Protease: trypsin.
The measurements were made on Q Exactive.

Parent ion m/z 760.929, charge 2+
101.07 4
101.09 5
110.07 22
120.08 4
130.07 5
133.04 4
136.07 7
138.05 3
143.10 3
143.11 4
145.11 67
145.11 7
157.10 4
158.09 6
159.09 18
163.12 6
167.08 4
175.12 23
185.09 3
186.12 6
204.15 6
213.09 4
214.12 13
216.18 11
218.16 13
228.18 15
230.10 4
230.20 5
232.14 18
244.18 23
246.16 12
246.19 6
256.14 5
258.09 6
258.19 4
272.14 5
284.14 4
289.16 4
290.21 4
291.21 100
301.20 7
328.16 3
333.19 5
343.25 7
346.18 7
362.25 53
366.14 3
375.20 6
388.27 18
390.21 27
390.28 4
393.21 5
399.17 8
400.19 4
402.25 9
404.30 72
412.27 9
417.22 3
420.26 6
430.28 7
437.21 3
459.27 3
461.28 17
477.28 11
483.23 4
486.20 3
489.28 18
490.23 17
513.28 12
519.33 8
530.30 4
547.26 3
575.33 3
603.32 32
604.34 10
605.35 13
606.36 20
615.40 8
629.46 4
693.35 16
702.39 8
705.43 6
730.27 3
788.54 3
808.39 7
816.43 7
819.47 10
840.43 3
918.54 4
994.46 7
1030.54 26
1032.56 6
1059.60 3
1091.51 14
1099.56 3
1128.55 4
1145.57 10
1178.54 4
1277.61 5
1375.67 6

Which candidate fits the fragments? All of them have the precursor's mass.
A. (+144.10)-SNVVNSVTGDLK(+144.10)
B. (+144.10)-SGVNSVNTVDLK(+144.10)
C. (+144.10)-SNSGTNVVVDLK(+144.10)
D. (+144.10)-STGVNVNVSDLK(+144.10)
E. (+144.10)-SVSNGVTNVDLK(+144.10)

D, which is (+144.10)-STGVNVNVSDLK(+144.10).

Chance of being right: 99%
Peak labels:
145.11	whole tag
204.15	a1
232.14	b1
291.21	y1
328.16	NVN internal
333.19	b2
390.21	b3
404.30	y2
461.28	a4
489.28	b4
519.33	y3
575.33	a5
603.32	b5
606.36	y4
702.39	b6
705.43	y5
816.43	b7
819.47	y6
918.54	y7
1099.56	b10-18